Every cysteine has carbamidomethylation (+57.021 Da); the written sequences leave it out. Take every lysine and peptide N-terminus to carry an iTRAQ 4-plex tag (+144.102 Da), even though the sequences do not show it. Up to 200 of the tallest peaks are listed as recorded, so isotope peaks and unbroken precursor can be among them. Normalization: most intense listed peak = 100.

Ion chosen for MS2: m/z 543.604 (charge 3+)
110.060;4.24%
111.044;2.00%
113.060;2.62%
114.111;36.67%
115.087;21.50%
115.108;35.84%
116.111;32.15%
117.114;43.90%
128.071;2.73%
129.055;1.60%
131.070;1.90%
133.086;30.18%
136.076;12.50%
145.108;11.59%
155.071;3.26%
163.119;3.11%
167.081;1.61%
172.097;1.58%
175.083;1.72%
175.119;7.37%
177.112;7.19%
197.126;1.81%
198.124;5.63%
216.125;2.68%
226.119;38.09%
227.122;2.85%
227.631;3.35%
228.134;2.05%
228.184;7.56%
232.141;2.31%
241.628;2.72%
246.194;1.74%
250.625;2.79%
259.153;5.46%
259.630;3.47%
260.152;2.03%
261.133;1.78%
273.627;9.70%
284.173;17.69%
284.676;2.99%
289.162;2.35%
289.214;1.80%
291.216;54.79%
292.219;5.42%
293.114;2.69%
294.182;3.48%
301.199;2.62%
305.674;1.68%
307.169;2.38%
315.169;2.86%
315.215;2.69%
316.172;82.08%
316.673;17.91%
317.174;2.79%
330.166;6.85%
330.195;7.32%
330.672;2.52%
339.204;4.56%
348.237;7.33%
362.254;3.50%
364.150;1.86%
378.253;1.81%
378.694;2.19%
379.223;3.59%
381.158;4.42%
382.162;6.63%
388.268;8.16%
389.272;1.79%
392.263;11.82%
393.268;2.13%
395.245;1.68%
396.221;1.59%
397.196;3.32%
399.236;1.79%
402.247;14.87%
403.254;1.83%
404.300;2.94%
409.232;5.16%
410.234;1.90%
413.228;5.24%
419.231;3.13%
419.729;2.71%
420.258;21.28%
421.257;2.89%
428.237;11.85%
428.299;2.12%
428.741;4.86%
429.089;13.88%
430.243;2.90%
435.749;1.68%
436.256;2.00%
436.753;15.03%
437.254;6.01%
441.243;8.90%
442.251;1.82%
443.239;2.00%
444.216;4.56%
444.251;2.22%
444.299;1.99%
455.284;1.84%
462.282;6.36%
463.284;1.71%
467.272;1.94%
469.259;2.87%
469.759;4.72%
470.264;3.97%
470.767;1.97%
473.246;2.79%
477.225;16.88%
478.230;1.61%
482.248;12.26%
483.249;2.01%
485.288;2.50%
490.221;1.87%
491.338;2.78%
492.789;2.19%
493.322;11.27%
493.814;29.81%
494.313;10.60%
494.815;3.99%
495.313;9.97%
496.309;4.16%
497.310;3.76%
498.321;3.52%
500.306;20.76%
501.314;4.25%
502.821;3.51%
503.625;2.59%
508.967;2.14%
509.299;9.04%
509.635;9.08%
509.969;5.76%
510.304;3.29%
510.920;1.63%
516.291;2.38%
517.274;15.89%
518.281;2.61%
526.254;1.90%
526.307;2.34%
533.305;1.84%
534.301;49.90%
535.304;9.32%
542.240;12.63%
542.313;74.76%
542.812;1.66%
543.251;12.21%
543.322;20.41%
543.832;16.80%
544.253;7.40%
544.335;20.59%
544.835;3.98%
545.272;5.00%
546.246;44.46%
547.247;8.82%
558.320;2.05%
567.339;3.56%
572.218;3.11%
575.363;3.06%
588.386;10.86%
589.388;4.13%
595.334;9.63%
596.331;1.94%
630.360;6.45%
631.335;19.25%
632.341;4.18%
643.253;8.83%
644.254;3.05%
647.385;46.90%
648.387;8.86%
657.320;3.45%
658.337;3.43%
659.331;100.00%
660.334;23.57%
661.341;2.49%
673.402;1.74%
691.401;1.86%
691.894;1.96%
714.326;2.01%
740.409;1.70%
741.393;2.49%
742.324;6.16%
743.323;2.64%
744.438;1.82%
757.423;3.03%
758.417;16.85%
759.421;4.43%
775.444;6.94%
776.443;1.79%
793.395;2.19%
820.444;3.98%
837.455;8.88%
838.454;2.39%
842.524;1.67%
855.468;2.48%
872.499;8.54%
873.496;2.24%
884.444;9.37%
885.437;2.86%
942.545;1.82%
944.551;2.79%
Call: NAM(ox)S(ph)LPQLNEK [almost certain, 99%]
Mods: oxidation on M3 and phosphorylation on S4
Monoisotopic mass: 1627.7884 Da
Intensity explained: 45%
Cleavages seen: 8 of 10
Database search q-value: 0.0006
Observed mass: 1627.790 Da
Stretches of unproven order: A2-M3, S4-L5
Assignments: 659.33: b5-H3PO4 | 291.22: y1 | 534.30: y3 | 647.39: y4 | 546.25: b4-H3PO4 | 117.11: tag reporter | 226.12: internal PQ | 114.11: tag reporter | 115.11: tag reporter | 116.11: tag reporter | 660.33: b5-H3PO4 iso1 | 420.26: y2 | 477.23: b3 | 758.42: y5-NH3 | 517.27: y3-NH3 | 436.75: y6^2 | 402.25: y2-H2O | 428.24: y6-NH3^2 | 145.11: cleaved tag | 884.44: b7-H3PO4 | 535.30: y3 iso1 | 648.39: y4 iso1 | 547.25: b4-H3PO4 iso1 | 872.50: y6 | 775.44: y5 | 630.36: y4-NH3 | 437.25: y6^2 iso1 | 198.12: internal PQ-CO | 259.15: b1 | 292.22: y1 iso1 | 413.23: b3-CH4SO | 428.74: y6-NH3^2 iso1 | 339.20: internal LPQ | 759.42: y5-NH3 iso1 | 379.22: y5-H2O^2 | 227.12: internal PQ iso1 | 518.28: y3-NH3 iso1 | 661.34: b5-H3PO4 iso2 | 855.47: y6-NH3 | 516.29: y3-H2O | 873.50: y6 iso1 | 228.13: internal LN | 403.25: y2-H2O iso1 | 776.44: y5 iso1 | 478.23: b3 iso1

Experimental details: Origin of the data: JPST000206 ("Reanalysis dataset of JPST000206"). The specimen is from Homo sapiens. Experimental condition: strain: HCT116; material: cells; extract: IMAC phosphopeptide enrichment; itraq mix: metastatic clone (116, 117) and non-metastatic parent clone (114, 115). Protease: trypsin. Instrument: LTQ Orbitrap Velos.